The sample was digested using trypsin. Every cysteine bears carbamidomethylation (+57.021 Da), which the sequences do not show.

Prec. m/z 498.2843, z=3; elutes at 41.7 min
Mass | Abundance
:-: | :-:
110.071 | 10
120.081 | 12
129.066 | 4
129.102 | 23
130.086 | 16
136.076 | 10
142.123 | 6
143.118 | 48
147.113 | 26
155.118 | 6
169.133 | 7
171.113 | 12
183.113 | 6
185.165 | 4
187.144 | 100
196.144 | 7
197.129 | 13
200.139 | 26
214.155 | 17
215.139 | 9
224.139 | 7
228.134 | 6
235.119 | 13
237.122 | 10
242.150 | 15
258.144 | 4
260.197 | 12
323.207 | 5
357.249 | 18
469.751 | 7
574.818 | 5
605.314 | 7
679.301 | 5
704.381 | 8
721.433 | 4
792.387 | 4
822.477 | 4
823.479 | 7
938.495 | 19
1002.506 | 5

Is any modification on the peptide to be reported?
None.

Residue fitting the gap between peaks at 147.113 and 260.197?
Subtraction gives 113.084, which matches the residue mass of leucine or isoleucine (L/I) (113.084).

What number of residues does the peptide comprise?
The peptide has 13 residues.

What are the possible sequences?
TIQIVPHVTDEIK
Posterior probability: 0.99
Next best: none found

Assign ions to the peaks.
y1 +K = 147.113, y2 +I = 260.197, y5 +TDE = 605.314, y6 +V = 704.381, y8 +PH = 938.495, y8^2+ = 469.751, b2 +TI = 215.139, y1-H2O = 129.102, y1-NH3 = 130.086, b2-H2O = 197.129, a2 = 187.144, internal IQ-CO = 214.155, internal PH = 235.119, internal IQ = 242.150, internal PHVTDE = 679.301, H immonium = 110.071

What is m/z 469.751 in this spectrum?
The peak at m/z 469.751 belongs to y8^2+, i.e. the last 8 residues (PHVTDEIK), charge 2+.

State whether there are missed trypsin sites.
Count: 0.